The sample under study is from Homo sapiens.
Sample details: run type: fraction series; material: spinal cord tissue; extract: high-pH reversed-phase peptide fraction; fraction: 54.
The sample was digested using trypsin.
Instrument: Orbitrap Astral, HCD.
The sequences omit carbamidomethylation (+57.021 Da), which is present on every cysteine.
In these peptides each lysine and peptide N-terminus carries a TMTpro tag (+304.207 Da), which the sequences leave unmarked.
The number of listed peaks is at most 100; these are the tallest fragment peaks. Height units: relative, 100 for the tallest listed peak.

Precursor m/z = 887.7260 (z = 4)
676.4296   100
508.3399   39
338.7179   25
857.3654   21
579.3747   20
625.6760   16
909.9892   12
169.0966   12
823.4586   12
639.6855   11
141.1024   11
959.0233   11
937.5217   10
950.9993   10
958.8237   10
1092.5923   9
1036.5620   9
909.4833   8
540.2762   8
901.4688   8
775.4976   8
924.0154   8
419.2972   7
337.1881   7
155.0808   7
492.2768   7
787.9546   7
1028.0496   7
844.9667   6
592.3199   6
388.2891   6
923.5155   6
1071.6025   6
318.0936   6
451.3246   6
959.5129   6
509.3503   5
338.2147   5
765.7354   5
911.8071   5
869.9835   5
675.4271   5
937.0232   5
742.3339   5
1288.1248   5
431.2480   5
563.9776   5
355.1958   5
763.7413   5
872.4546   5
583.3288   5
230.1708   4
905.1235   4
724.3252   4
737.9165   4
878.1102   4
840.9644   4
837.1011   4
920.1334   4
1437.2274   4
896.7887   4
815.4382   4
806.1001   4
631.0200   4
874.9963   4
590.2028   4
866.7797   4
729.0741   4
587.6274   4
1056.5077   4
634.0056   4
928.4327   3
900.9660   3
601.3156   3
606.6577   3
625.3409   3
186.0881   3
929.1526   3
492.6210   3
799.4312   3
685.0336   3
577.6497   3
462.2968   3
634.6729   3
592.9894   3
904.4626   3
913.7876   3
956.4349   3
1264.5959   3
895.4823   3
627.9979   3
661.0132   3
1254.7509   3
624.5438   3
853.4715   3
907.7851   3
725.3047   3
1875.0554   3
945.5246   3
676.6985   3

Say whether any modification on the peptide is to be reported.
Yes. Modification(s): citrullination on R1.

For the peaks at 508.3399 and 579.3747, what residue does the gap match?
The separation is 71.0348, consistent with alanine (A) at residue mass 71.0371.

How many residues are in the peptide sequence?
Length: 25 residues.

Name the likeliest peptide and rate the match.
R[Deamidated]AEHQDKVDEVPGLSGQSDDVPAGK, strong, 90%

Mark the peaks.
451.3246 → y1
508.3399 → y2
579.3747 → y3
676.4296 → y4
338.7179 → y4^2
775.4976 → y5
1092.5923 → y8
462.2968 → b1
799.4312 → b4
737.9165 → b7^2
492.2768 → b7^3
844.9667 → b9^2
909.4833 → b10^2
606.6577 → b10^3
959.0233 → b11^2
639.6855 → b11^3
900.9660 → b10-NH3^2
318.0936 → SDD internal
355.1958 → PGLS internal
540.2762 → PGLSGQ internal
909.9892 → b10^2 iso1

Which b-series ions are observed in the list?
b1, b4, b7, b9, b10 and b11.

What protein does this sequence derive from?
Breast carcinoma-amplified sequence 1 (BCAS1, O75363), residues 217 to 241.